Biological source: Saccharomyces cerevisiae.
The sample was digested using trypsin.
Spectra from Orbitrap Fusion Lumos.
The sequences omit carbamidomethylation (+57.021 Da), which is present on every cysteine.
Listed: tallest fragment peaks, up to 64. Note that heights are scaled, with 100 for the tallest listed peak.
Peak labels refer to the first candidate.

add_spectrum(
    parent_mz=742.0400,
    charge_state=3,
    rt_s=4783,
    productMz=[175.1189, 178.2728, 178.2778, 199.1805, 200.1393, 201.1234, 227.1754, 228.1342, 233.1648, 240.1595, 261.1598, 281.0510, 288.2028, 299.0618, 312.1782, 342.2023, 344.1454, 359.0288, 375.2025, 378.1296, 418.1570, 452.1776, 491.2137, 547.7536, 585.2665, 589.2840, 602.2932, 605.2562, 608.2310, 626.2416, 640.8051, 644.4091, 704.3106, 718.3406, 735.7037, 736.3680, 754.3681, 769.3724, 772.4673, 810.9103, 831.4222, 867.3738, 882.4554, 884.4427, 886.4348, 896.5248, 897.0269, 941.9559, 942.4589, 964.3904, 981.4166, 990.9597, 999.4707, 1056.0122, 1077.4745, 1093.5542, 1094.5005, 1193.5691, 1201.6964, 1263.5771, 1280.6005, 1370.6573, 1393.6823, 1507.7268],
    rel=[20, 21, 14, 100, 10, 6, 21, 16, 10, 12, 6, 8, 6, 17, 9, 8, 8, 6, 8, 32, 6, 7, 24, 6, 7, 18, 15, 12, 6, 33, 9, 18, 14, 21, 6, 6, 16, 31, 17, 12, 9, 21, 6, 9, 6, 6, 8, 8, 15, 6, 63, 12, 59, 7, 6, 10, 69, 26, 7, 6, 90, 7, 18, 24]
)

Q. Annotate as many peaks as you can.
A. 175.1189 -> y1 +R; 312.1782 -> y2 +H; 589.2840 -> y4 +NY; 704.3106 -> y5 +D; 867.3738 -> y6 +Y; 981.4166 -> y7 +N; 491.2137 -> y7(2+); 1094.5005 -> y8 +L; 547.7536 -> y8(2+); 1193.5691 -> y9 +V; 1280.6005 -> y10 +S; 640.8051 -> y10(2+); 1393.6823 -> y11 +I; 1507.7268 -> y12 +N; 754.3681 -> y12(2+); 810.9103 -> y13(2+) +L; 884.4427 -> y14(2+) +F; 941.9559 -> y15(2+) +D; 999.4707 -> y16(2+) +D; 1056.0122 -> y17(2+) +I; 227.1754 -> b2 +LI; 342.2023 -> b3 +D; 831.4222 -> b7; 344.1454 -> y5-17(2+); 964.3904 -> y7-17; 1077.4745 -> y8-17; 1263.5771 -> y10-17; 990.9597 -> y16-17(2+); 199.1805 -> a2; 736.3680 -> precursor-17(3+); 200.1393 -> int(LN-28); 201.1234 -> int(IS); 228.1342 -> int(LN); 233.1648 -> int(FL-28); 261.1598 -> int(FL); 375.2025 -> int(FLN); 378.1296 -> int(DDF); 942.4589 -> y15(2+) isotope

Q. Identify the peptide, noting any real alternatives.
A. LIDDFLNISVLNYDNYHR - 0.99

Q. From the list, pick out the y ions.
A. y1, y2, y4, y5, y6, y7, y8, y9, y10, y11, y12, y13, y14, y15, y16 and y17.

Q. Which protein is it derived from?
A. Serine/threonine-protein kinase MEC1 (MEC1, P38111), residues 102 to 119.

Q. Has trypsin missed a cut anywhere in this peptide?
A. Missed sites: 0.

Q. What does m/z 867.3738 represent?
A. mz=867.3738; ion=y6; description=the last 6 residues (YDNYHR), charge 1+